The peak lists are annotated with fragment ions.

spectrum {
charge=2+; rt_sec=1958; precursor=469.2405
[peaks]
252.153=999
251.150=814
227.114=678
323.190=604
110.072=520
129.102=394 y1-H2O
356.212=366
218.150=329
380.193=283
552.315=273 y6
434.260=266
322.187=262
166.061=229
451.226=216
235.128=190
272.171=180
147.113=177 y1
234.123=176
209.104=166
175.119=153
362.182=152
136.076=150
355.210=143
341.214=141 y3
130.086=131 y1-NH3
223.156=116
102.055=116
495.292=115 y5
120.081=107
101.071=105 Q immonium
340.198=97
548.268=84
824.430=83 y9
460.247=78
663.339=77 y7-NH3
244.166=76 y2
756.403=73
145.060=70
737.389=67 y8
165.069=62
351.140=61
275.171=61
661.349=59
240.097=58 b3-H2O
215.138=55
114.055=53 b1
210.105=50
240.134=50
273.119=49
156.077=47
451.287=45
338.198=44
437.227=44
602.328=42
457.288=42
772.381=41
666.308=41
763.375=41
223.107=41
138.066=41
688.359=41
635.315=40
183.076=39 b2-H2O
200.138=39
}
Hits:
1) [Acetyl]-ASGQGPGPPK - fairly confident, 90%
Mods: acetylation on the N-terminus | Theoretical neutral mass: 936.4665 Da | Share of listed intensity explained: 17% | Backbone bonds with an ion: 7 of 9 | From protein: Bcl-2 homologous antagonist/killer (Bak1, O08734) | Protein's organism: Mus musculus | Precursor neutral mass: 936.466 Da | Residues whose order the peaks leave open: G3-Q4, P6-G7

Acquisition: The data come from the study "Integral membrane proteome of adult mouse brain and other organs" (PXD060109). The sample originates from Mus musculus. Recorded for this sample: genotype: wild type; material: heart; extract: integral membrane fraction (carbonate-extracted); time: adult. The proteins were cleaved with trypsin.